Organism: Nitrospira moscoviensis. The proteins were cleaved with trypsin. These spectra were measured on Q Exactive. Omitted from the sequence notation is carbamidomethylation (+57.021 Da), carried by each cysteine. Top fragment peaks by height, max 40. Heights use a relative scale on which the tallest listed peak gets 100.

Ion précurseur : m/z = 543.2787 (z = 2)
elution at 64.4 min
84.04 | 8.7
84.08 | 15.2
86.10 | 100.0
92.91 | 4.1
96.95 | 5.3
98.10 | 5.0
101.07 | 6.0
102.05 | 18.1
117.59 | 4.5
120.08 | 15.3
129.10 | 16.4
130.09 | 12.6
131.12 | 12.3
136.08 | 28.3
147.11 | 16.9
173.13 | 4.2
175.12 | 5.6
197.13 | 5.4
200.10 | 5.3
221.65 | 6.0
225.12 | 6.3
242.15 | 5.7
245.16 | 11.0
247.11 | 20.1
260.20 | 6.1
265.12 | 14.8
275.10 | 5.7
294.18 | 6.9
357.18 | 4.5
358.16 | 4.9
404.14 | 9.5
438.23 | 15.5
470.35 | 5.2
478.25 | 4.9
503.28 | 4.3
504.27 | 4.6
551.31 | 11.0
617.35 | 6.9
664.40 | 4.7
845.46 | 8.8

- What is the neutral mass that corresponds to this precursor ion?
  Neutral mass = 2 × (m/z − 1.00728) = 1084.543 Da.

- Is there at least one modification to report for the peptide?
  Negative.

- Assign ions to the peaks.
  86.10 (immonium L/I), 136.08 (immonium Y), 102.05 (a1), 147.11 (y1), 129.10 (y1-H2O), 438.23 (y4), 120.08 (immonium F), 84.08 (immonium K-NH3), 265.12 (a2), 130.09 (y1-NH3), 551.31 (y5), 404.14 (b3-H2O), 84.04 (immonium E-H2O), 294.18 (y2), 275.10 (b2-H2O), 664.40 (y6)

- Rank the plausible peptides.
  1. EYELLGSFK (0.99)

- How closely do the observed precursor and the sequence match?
  The calculated m/z equals 543.2793; accordingly, the error equals -1.1 ppm.